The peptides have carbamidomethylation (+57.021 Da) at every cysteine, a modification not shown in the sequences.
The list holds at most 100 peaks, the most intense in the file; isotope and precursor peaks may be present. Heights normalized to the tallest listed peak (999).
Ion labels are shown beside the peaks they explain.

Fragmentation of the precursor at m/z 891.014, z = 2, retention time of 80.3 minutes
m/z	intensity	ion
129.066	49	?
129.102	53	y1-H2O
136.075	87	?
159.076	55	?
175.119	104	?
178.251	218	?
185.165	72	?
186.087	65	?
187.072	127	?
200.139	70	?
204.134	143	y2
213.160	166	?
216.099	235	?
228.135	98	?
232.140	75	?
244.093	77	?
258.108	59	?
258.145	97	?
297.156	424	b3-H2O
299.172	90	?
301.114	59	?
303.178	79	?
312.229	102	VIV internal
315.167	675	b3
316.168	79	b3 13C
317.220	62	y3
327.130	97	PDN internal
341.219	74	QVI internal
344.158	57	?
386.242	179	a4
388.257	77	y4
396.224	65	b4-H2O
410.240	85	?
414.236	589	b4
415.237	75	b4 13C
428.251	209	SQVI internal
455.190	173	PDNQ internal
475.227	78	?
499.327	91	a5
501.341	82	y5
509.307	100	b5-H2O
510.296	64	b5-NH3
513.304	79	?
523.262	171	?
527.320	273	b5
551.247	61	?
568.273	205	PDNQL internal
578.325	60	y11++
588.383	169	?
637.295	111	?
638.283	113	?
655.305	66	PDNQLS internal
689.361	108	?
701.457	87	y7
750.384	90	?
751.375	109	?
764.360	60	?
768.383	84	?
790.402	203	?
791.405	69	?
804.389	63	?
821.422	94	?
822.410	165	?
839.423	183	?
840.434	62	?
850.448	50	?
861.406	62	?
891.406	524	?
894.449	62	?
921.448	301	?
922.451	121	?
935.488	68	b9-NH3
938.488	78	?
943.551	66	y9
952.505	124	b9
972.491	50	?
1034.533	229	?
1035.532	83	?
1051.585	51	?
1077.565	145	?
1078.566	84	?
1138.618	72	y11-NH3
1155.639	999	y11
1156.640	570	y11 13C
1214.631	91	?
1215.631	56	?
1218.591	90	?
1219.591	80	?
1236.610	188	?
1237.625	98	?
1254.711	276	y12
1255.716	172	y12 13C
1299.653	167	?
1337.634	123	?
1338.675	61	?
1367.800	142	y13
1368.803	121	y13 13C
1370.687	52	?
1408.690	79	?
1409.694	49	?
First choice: VSQVIVPDNQLSLAIGK
Chance of being right: 99%
Backbone bonds with an ion: 11 of 16; Neutral mass: 1780.013 Da; Order taken from the database: V1-Q3, P7-D8, L11-S12, G16-K17

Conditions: The sample was taken from Moorella thermoacetica ATCC 39073. Proteins extracted with 1% SDS and 8 M urea, sonicated, trypsin digested, C18 spin column cleanup; EASY-nano-LC 1200 coupled to Orbitrap Fusion Lumos, DDA, label-free. Sample details: strain: ATCC 39073. Proteins were cut into peptides with trypsin. Setup: Orbitrap Fusion Lumos, HCD.